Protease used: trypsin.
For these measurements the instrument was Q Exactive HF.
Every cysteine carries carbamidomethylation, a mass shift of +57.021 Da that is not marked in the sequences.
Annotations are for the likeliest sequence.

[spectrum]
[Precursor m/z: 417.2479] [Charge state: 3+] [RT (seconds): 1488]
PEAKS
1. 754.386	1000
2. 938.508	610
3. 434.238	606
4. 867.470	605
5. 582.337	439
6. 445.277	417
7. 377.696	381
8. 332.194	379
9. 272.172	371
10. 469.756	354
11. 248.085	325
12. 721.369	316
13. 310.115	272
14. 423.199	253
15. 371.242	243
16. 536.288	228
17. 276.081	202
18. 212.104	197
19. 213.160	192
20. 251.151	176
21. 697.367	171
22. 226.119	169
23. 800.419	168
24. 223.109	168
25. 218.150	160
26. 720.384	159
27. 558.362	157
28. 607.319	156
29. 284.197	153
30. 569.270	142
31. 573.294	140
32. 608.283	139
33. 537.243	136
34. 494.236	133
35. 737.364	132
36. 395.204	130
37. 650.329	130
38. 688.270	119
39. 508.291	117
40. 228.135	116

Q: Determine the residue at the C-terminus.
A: K, that is, lysine.

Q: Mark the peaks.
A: 218.150 -> y2 +AK, 332.194 -> y3 +N, 445.277 -> y4 +L, 582.337 -> y5 +H, 697.367 -> y6 +D, 754.386 -> y7 +G, 377.696 -> y7^2, 867.470 -> y8 +L, 434.238 -> y8^2, 938.508 -> y9 +A, 469.756 -> y9^2, 737.364 -> y7-17, 213.160 -> int(VI), 228.135 -> int(LN), 251.151 -> int(HL), 284.197 -> int(VIA), 310.115 -> int(GDH), 423.199 -> int(LGDH)

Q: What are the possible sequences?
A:
- VVIALGDHLNAK [0.99]

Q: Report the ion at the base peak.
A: Peak m/z 754.386 -> y7: the last 7 residues (GDHLNAK), charge 1+.

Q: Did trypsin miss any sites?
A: Missed cleavages: none.

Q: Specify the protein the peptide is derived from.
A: Eukaryotic initiation factor 4A (Eif4A, A0A3G1T185), residues 134 to 145.